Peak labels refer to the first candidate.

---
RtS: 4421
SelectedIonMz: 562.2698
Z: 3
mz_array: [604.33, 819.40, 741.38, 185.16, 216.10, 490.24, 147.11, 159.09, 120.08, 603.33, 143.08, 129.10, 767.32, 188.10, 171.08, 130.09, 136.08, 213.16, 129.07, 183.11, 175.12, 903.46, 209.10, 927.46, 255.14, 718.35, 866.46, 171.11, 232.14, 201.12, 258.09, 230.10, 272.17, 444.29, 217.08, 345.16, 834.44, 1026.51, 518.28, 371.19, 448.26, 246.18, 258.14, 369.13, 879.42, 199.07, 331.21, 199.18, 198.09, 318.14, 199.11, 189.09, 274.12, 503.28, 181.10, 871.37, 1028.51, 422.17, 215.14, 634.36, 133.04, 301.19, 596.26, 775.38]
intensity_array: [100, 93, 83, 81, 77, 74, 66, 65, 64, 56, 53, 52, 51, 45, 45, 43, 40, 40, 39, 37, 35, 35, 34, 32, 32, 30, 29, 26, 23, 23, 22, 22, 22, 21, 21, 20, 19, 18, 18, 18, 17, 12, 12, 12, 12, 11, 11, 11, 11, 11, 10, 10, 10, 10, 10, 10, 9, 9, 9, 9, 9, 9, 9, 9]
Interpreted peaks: 175.12 y1, 272.17 y2, 490.24 y4, 603.33 y5, 718.35 y6, 819.40 y7, 209.10 b2, 369.13 b3, 596.26 b5, 767.32 b7, 255.14 y2-NH3, 258.14 internal-GVT, 133.04 C(cam) immonium
Rank 1: AHC(+57.02)LNNGVTDISMPR (confident, 99%)
Modified residues: carbamidomethylation on C3
Molecular formula: C68H113N23O23S2
Calculated mass: 1683.7821 Da
Precursor error: +3.2 ppm
Share of listed intensity explained: 24%
Cleavages seen: 10 of 14
Protein: ADP-ribose glycohydrolase OARD1 (OARD1, H0YUB7)
Taxon: Taeniopygia guttata

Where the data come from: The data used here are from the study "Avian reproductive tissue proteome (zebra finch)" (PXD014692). Sample species: Taeniopygia guttata. The study characterises the germline-restricted chromosome (GRC) of the zebra finch and tests whether GRC-linked gene paralogs are translated. Testes from seven males and ovaries from two females were analysed by gel-fractionated shotgun proteomics, searching for peptides specific to GRC-linked versus autosomal paralogs. Sample conditions: run type: fraction series; extract: RIPA buffer protein extract, SDS-PAGE in-gel tryptic digest. The peptides come from proteins digested with trypsin. Mass spectrometer Q Exactive, fragmentation HCD.